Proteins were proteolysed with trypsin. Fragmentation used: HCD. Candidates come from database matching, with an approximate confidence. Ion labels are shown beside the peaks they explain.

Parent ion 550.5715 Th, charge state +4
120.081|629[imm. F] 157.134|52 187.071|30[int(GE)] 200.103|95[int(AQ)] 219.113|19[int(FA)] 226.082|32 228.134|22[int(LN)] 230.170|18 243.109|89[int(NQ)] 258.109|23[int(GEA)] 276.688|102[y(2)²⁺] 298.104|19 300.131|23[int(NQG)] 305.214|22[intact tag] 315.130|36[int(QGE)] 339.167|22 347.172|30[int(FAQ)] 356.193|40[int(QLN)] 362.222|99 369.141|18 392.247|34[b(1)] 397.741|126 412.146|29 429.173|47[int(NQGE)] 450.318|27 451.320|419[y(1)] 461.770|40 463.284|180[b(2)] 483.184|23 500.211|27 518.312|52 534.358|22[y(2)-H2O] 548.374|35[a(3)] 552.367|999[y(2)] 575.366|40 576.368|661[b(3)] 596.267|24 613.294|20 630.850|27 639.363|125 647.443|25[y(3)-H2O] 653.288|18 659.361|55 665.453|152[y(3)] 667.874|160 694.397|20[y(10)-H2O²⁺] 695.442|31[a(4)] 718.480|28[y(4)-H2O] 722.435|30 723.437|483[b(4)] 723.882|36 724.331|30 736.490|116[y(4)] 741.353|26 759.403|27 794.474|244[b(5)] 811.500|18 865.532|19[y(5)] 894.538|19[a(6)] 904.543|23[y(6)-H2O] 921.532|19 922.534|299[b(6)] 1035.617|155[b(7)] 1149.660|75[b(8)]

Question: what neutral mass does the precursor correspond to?
2198.257 Da, calculated as (m/z − 1.00728) × 4.

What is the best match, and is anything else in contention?
[TMTpro]-SALFAQLNQGEAITK[TMTpro] (very strong, 99%)

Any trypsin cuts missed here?
No site was missed.

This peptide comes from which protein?
Adenylyl cyclase-associated protein 2 (Cap2, Q9CYT6), residues 261 to 275.